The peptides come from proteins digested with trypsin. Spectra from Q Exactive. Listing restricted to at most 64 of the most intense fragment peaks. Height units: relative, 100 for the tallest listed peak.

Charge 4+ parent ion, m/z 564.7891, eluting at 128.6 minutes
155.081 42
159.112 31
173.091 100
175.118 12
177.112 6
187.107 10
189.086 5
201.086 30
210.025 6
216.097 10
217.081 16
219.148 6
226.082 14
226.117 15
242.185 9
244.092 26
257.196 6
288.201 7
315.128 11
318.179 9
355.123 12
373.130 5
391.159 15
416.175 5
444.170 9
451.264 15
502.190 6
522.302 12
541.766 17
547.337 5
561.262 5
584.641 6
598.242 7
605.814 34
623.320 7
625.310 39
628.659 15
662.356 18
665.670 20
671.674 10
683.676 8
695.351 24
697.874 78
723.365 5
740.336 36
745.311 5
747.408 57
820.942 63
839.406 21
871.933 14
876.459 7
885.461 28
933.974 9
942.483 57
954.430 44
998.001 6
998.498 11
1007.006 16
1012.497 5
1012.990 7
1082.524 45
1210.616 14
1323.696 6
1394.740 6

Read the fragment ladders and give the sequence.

The precursor, m/z 564.7891 with charge state 4+, has neutral mass 2255.127 Da.

y-ion series, C-terminus onward, starting at 19.018 (water plus a proton):
y1 175.118: +156.100 = R
y2 288.201: +113.083 = L/I
y3 451.264: +163.063 = Y
y4 522.302: +71.038 = A
y5 625.310: +103.008 = C
y6 740.336: +115.026 = D
y7 839.406: +99.070 = V
y8 954.430: +115.024 = D
y9 1082.524: +128.094 = K
y10 1210.616: +128.092 = K
y11 1323.696: +113.080 = L/I
y12 1394.740: +71.044 = A
Beyond the last y ion, up to the whole peptide (MH+): 861.39 = a gap, not read here

So far the sequence reads {861.39}ALKKDVDCAYLR, with masses in place of the unread parts. L is written for L/I.

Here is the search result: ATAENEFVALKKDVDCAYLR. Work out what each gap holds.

861.39: ATAENEFV, 861.387 by calculation
The peptide's calculated mass is 2255.126 Da.

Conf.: 99%
Identified fragments: b2-H2O = 155.081, b2 = 173.091, y1 = 175.118, int AE = 201.086, int EN-CO = 216.097, int EN-H2O = 226.082, b3-H2O = 226.117, int LK = 242.185, int EN = 244.092, int KK = 257.196, y2 = 288.201, int AEN = 315.128, int FVA = 318.179, int NEF = 391.159, int TAEN = 416.175, int AENE = 444.170, y3 = 451.264, y4 = 522.302, y9²⁺ = 541.766, b6-H2O = 598.242, y10²⁺ = 605.814, y5 = 625.310, y16³⁺ = 628.659, y11²⁺ = 662.356, y17³⁺ = 671.674, y18³⁺ = 695.351, y12²⁺ = 697.874, y6 = 740.336, b7-H2O = 745.311, y13²⁺ = 747.408, y14²⁺ = 820.942, y7 = 839.406, y15-H2O²⁺ = 876.459, y15²⁺ = 885.461, y16-NH3²⁺ = 933.974, y16²⁺ = 942.483, y8 = 954.430, y17-H2O²⁺ = 998.001, y17-NH3²⁺ = 998.498, y17²⁺ = 1007.006, y9 = 1082.524, y10 = 1210.616, y11 = 1323.696, y12 = 1394.740